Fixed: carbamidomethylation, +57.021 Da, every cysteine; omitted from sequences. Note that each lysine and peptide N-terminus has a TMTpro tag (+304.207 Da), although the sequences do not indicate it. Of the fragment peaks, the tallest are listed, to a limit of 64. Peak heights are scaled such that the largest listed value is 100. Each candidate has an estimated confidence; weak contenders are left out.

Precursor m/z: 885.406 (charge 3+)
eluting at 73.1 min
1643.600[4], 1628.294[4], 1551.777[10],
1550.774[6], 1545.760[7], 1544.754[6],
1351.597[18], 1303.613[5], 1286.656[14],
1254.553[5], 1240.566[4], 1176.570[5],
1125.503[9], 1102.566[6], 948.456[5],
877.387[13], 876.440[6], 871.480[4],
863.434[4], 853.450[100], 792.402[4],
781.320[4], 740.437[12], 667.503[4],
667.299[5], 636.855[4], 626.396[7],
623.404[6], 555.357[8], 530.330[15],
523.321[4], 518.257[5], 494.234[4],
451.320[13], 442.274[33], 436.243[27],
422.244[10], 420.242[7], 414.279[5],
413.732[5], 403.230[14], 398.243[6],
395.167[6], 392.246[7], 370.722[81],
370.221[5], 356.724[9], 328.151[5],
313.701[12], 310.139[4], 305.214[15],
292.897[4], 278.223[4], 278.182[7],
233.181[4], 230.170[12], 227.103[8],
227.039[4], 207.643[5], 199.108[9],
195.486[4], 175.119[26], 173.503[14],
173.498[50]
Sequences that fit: {"HLANMMGEDPETFTEEDIDR": "very strong, 99%"}
Modifications: only the fixed ones
Elemental formula: C105[13C]7H173N27[15N]2O41S2
Share of listed intensity explained: 46%
Taxon: Rattus norvegicus
Observed mass: 2653.196 Da
Stretches of unproven order: M6-D9, T12-F13, T14-E16, I18-D19
Peaks accounted for: 175.119 (y1), 403.230 (y3), 518.257 (y4), 877.387 (y7), 1125.503 (y9), 1254.553 (y10), 1351.597 (y11), 442.274 (b1), 555.357 (b2), 278.182 (b2++), 626.396 (b3), 313.701 (b3++), 740.437 (b4), 370.722 (b4++), 871.480 (b5), 436.243 (b5++), 1303.613 (b9), 667.299 (y11-H2O++), 414.279 (a1), 199.108 (internal PE-CO), 227.103 (internal PE), 310.139 (internal PET-H2O), 328.151 (internal PET), 305.214 (intact tag)

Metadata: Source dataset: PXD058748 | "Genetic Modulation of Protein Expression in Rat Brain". Sample species: Rattus norvegicus. Recorded for this sample: material: whole brain. Digest: trypsin. The peptide ions were fragmented by HCD; the mass spectrometer was Orbitrap Fusion.